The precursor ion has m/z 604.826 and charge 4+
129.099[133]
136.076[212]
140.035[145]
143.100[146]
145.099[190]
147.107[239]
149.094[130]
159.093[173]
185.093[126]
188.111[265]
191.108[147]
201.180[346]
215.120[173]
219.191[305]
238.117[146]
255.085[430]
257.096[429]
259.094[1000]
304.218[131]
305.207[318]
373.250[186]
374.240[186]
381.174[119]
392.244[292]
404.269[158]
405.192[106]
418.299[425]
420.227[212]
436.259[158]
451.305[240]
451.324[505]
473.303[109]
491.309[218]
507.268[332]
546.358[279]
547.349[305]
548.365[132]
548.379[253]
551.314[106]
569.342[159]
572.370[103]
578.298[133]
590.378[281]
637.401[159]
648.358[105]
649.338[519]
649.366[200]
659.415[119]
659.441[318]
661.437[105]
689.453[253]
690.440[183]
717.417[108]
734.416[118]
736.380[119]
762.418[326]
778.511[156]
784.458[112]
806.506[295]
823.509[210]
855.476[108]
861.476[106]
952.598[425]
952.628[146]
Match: (itraq8)-SDAAIVQDSELQAFWK(itraq8)
ID confidence: 0.50
Other candidates: (itraq8)-SDAALVQDSELQAFWK(itraq8), probability 0.50
Leucine and isoleucine cannot be told apart here.
Peak labels under the best match:
| m/z | ion |
|---|---|
| 451.32 | y1 |
| 637.40 | y2 |
| 784.46 | y3 |
| 392.24 | b1 |
| 507.27 | b2 |
| 578.30 | b3 |
| 649.34 | b4 |
| 762.42 | b5 |
| 861.48 | b6 |
| 648.36 | y8-NH3++ |
| 159.09 | immonium W |

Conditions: Sample source (organism): Arachis hypogaea. Conditions of this sample: run type: fraction series; material: shell; extract: high-pH reversed-phase peptide fraction; itraq channels: mixed treatment conditions. For digestion, trypsin was used. Spectra from TripleTOF 5600.